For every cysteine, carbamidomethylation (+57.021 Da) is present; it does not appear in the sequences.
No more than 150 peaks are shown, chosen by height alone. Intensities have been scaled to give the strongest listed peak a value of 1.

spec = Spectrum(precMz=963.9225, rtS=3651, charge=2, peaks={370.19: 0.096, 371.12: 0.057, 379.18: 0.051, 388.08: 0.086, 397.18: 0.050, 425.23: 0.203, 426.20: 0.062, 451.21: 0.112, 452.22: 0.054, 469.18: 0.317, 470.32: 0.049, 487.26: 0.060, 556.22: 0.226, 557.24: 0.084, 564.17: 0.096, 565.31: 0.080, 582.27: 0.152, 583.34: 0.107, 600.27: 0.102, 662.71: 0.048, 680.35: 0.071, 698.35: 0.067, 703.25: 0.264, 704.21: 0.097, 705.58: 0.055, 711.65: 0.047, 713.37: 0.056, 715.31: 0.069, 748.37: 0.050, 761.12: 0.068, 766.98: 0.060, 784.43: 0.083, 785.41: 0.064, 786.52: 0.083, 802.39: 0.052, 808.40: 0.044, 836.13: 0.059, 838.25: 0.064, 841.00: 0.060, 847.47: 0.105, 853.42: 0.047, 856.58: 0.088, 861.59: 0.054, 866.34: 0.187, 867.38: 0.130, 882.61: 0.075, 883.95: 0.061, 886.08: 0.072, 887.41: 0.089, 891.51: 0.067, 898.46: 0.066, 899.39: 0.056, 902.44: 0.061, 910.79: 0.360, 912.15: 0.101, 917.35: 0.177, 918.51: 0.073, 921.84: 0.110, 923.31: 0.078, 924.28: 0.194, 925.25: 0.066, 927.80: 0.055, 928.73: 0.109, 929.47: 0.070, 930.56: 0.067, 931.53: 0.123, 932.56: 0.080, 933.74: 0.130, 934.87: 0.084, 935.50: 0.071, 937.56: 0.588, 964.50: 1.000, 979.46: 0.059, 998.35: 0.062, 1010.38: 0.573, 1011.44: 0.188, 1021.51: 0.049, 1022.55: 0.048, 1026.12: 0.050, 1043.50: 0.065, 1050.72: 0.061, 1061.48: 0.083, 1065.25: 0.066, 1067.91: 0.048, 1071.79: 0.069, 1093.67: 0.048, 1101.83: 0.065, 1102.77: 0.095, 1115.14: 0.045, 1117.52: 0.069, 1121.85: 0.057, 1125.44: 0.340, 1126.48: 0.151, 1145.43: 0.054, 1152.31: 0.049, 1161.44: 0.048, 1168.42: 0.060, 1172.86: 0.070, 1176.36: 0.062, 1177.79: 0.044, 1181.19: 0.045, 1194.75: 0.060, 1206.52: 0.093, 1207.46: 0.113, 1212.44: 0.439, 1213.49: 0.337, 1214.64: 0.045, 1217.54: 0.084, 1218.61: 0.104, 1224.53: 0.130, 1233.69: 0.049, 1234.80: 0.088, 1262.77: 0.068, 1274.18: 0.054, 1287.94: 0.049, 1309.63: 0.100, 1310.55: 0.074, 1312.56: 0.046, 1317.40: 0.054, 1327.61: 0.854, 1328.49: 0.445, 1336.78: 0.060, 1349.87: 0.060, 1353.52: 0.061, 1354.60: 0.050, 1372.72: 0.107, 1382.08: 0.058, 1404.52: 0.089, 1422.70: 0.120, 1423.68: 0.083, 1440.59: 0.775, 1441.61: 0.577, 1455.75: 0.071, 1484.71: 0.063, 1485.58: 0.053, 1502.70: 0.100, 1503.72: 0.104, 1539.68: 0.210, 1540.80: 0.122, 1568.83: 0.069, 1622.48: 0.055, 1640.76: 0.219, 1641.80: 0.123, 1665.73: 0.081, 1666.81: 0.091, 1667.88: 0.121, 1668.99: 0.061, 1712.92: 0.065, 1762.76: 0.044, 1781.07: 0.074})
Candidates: {"NTATVLDSDGSYFMYS(fo)K": "fairly confident"}
Elemental formula: C84H123N19O31S
Calculated mass: 1925.8353 Da
Bonds covered: 13 of 16
Precursor neutral mass: 1925.830 Da
Residues whose order the peaks leave open: N1-T2, G10-S11, S16-K17
Fragment ions: 425.23 y3+, 556.22 y4+, 703.25 y5+, 866.34 y6+, 1010.38 y8+, 1125.44 y9+, 1212.44 y10+, 1327.61 y11+, 1440.59 y12+, 1539.68 y13+, 1640.76 y14+, 856.58 y15++, 388.08 b4+, 487.26 b5+, 600.27 b6+, 715.31 b7+, 802.39 b8+, 917.35 b9+, 1061.48 b11+, 1224.53 b12+, 1502.70 b14+, 1665.73 b15+, 370.19 b4-H2O+, 469.18 b5-H2O+, 582.27 b6-H2O+, 698.35 b7-NH3+, 784.43 b8-H2O+, 1043.50 b11-H2O+, 1206.52 b12-H2O+, 1207.46 b12-NH3+, 1353.52 b13-H2O+, 1484.71 b14-H2O+, 1762.76 b16-H2O+, 426.20 y3+ isotope, 557.24 y4+ isotope, 704.21 y5+ isotope, 867.38 y6+ isotope, 918.51 b9+ isotope, 1011.44 y8+ isotope, 1126.48 y9+ isotope, 1213.49 y10+ isotope, 1328.49 y11+ isotope, 1441.61 y12+ isotope, 1503.72 b14+ isotope, 1540.80 y13+ isotope, 1641.80 y14+ isotope, 1666.81 b15+ isotope

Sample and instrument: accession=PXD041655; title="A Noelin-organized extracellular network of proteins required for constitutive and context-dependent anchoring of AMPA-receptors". The study covers Mus musculus and Rattus norvegicus. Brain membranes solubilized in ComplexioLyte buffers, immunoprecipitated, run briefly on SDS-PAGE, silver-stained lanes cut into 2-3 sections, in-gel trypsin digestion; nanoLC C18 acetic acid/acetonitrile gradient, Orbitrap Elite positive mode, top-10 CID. Sample conditions: method: Orbitrap Elite, nanoLC-MS/MS, CID top-10, positive; genotype: Noelin-1/2/3 triple knockout; treatment: affinity purification with anti-GluA1-4 antibody mix. Proteins were proteolysed with trypsin. Fragmentation | CID. Fragment tolerance: 0.5 m/z.